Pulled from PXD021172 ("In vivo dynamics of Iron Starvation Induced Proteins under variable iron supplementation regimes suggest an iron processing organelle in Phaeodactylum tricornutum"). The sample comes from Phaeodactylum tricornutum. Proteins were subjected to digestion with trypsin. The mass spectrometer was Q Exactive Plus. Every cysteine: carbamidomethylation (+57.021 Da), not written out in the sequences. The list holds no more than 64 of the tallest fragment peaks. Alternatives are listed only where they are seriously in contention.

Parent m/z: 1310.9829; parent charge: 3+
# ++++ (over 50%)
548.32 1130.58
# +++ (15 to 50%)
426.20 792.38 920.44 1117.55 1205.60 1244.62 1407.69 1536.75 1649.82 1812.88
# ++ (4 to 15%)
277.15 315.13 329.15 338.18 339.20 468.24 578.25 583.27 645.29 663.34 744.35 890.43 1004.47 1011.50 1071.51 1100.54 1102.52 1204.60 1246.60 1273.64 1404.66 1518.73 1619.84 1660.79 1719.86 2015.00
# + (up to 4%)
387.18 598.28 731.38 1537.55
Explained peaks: 338.18 is y2; 548.32 is y4; 663.34 is y5; 792.38 is y6; 920.44 is y7; 1130.58 is y9; 1244.62 is y10; 1407.69 is y11; 1536.75 is y12; 1649.82 is y13; 1812.88 is y14; 890.43 is b8; 1004.47 is b9; 1117.55 is b10; 1204.60 is b11; 1518.73 is y12-H2O; 645.29 is b6-H2O; 744.35 is b7-H2O; 1100.54 is b10-NH3; 1660.79 is b16-NH3; 277.15 is int YL; 339.20 is int PLQ; 468.24 is int PLQE; 583.27 is int PLQED; 1205.60 is b11 13C
Assignment: IATFDDVQNLSSLGESLQTVYLEYNPLQEDPLYR 90%
Mods: none | Precursor mass error: +1.5 ppm | Share of listed intensity explained: 83% | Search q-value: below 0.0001 | Protein: Protein phosphatase 1 regulatory subunit 7 (PHATRDRAFT_14518, B7G5N3) | Location: 228-261 | Residues whose order the peaks leave open: I1-Q8, S12-V20, P26-L27, P31-L32, Y33-R34